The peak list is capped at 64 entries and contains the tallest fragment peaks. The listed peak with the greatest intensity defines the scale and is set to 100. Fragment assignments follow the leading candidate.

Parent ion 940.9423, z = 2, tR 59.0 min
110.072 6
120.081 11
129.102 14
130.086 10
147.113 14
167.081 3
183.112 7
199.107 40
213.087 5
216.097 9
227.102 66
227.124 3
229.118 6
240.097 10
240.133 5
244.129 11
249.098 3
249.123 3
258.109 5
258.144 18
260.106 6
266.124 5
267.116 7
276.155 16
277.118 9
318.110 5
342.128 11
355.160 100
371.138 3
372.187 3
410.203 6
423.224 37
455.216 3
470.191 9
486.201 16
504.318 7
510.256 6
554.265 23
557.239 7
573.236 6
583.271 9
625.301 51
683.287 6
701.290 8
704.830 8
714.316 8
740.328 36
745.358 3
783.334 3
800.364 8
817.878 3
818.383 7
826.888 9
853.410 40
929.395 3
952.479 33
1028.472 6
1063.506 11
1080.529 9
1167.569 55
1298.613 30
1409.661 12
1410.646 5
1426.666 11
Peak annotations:
- internal-PEQ, 355.160
- internal-PE, 227.102
- y10+, 1167.569
- y5+, 625.301
- internal-PE-CO, 199.107
- y7+, 853.410
- y3+, 423.224
- y6+, 740.328
- y8+, 952.479
- y11+, 1298.613
- y4+, 554.265
- y2-H2O+, 258.144
- internal-PEQM, 486.201
- y2+, 276.155
- y1-H2O+, 129.102
- y1+, 147.113
- y9-NH3+, 1063.506
- y12+, 1426.666
- internal-DPE, 342.128
- imm F, 120.081
- internal-EQ-H2O, 240.097
- y1-NH3+, 130.086
- internal-FE, 277.118
- internal-DPEQ, 470.191
- y14++, 826.888
- internal-SQ, 216.097
- b5+, 583.271
- y12-H2O++, 704.830
- b6+, 714.316
- internal-PEQMSQ, 701.290
- b9+, 1028.472
- b2+, 229.118
- internal-QM, 260.106
- internal-PEQMS, 573.236
- internal-DAM, 318.110
- internal-DP, 213.087
- internal-EQ, 258.109
- y14-H2O++, 817.878
- b4+, 455.216
- b7-H2O+, 783.334
- internal-FE-CO, 249.123
- b8+, 929.395
Match: LDPEQMSQVLDAMFEK 99%
Modified residues: none
Calculated monoisotopic mass: 1879.8696 Da
Intensity explained: 86%
Bonds covered: 12 of 15
Taxon: Homo sapiens
Measured neutral mass: 1879.870 Da
Stretches of unproven order: L1-D2, P3-E4, S7-Q8

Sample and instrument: The specimen is from Homo sapiens. Which fragmentation method? HCD.